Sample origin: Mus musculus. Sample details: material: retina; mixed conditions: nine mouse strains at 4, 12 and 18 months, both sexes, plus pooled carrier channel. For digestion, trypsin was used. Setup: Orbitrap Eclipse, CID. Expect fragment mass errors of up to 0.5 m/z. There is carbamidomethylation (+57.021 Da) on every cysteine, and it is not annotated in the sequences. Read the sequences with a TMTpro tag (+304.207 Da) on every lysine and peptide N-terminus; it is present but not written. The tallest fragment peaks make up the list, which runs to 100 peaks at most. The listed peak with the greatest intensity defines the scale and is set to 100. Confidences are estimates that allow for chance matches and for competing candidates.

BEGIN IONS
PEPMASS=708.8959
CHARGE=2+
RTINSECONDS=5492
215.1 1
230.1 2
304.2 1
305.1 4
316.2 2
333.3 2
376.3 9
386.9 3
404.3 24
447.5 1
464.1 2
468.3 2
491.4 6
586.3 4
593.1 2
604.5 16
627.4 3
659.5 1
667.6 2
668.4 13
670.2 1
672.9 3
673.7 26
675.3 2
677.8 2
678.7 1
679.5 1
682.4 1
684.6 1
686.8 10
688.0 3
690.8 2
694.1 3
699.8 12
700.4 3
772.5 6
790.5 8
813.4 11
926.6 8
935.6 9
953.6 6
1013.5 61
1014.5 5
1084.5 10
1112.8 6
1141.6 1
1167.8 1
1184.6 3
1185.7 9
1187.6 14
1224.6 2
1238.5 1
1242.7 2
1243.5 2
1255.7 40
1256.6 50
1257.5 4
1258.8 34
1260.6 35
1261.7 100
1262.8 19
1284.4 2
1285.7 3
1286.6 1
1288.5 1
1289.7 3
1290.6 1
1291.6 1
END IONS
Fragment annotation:
ion	m/z
y3	333.3
y5	627.4
y7	813.4
y8	926.6
y9	1013.5
b1	404.3
b2	491.4
b3	604.5
b5	790.5
b6	953.6
b7	1084.5
b8	1185.7
b9	1242.7
y3-NH3	316.2
y5-H2O(2+)	305.1
b3-H2O	586.3
b5-H2O	772.5
b6-H2O	935.6
b9-H2O	1224.6
a1	376.3
p-H2O(2+)	699.8
y9+i	1014.5
b9+i	1243.5
Matches:
#1 VSLVSYMTGR, probability 0.99
PTMs: only the fixed ones
Molecular formula: C56[13C]7H106N14[15N]2O18S
Explained intensity: 35%
Backbone bonds with an ion: 8 of 9
Protein's organism: Mus musculus
Observed mass: 1415.777 Da
Residues whose order the peaks leave open: V4-S5